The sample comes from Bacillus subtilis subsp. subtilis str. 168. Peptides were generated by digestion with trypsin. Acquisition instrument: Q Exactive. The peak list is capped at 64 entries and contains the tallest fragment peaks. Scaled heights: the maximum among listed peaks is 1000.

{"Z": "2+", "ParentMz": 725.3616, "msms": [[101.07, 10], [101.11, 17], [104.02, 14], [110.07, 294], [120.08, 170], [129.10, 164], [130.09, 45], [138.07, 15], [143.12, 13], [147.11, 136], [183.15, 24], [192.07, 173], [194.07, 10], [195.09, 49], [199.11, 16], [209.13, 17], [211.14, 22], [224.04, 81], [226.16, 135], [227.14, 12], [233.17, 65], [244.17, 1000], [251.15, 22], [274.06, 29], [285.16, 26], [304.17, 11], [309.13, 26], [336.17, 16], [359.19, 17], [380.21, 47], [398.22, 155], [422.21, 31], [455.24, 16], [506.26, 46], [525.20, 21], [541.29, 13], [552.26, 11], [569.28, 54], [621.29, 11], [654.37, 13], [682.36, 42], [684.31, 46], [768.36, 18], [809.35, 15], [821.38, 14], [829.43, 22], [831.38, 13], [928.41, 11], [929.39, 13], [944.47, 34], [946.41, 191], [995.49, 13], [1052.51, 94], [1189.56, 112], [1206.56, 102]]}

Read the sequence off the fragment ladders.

The neutral mass is 1448.709 Da for the 2+ precursor at m/z 725.3616.

Starting from water plus a proton (19.018), the y series reads from the C-terminus:
y1 147.11: +128.09 = K
y2 244.17: +97.06 = P
y3 359.19: +115.02 = D
y4 506.26: +147.07 = F
y5 621.29: +115.03 = D
y6 768.36: +147.07 = F
y8 995.49: +227.13 = a gap consistent with A + R, or L/I + N, or Q + V
y9 1052.51: +57.02 = G
y10 1189.56: +137.05 = H
From: last y ion; to: whole peptide (MH+); difference: 260.16 = a gap consistent with F + L/I

Starting from a proton (1.007), the b series reads from the N-terminus:
b ion 398.22: +397.21 = a gap of unknown composition
b ion 455.24: +57.02 = G
b ion 569.28: +114.04 = N
b ion 682.36: +113.08 = L/I
b ion 829.43: +147.07 = F
b ion 944.47: +115.04 = D
b ion 1206.56: +262.09 = a gap consistent with D + F, or M + M
Step from the final b ion to the whole peptide (MH+ - H2O): 225.15 = a gap consistent with K + P

These singly charged ions give only part of the sequence: [260.16]HGNLFDFDPK. Read L as L or I.

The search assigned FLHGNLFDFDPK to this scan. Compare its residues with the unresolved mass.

260.16: FL, 260.152 by calculation
The whole peptide comes to 1448.709 Da, against 1448.709 measured.

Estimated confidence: confident, 99%
Ion assignments: 147.11 y1, 244.17 y2, 359.19 y3, 506.26 y4, 621.29 y5, 768.36 y6, 995.49 y8, 1052.51 y9, 1189.56 y10, 398.22 b3, 455.24 b4, 569.28 b5, 682.36 b6, 829.43 b7, 944.47 b8, 1206.56 b10, 129.10 y1-H2O, 130.09 y1-NH3, 226.16 y2-H2O, 227.14 y2-NH3, 380.21 b3-H2O, 552.26 b5-NH3, 233.17 a2, 541.29 a5, 654.37 a6, 195.09 int(HG), 251.15 int(LH), 285.16 int(GNL), 309.13 int(HGN), 422.21 int(LHGN), 525.20 int(FDFD), 101.11 imm(K), 110.07 imm(H), 120.08 imm(F)